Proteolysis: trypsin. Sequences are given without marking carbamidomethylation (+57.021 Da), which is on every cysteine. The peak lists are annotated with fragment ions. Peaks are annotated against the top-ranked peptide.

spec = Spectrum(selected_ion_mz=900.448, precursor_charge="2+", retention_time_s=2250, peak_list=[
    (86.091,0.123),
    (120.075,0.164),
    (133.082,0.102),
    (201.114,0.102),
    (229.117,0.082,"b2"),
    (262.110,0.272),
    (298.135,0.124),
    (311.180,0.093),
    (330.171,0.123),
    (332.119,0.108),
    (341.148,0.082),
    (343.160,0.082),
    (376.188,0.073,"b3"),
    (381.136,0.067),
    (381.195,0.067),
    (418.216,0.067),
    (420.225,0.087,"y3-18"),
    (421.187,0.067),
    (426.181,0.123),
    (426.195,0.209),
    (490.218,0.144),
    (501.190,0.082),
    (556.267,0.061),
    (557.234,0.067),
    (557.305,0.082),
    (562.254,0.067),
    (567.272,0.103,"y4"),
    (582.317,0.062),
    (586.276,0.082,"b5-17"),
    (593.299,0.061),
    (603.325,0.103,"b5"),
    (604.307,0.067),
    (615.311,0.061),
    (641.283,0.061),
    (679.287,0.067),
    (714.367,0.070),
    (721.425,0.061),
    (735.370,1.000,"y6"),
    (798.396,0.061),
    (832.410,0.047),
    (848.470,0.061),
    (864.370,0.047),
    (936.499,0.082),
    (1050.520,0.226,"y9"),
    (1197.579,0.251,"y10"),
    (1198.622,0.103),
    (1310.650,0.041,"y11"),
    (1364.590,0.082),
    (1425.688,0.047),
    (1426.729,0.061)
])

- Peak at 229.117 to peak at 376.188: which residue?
  Gap of 147.071 observed, consistent with residue mass 147.068 for phenylalanine (F).

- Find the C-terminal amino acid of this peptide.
  Lysine (K).

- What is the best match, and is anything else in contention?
  DIFNLFN[+0.9840]SIPAEQYK (0.95)

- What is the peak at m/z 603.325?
  The signal at m/z 603.325 is annotated b5: the first 5 residues (DIFNL), charge 1+.

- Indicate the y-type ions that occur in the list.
  y4, y6, y9, y10 and y11.

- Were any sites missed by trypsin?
  None.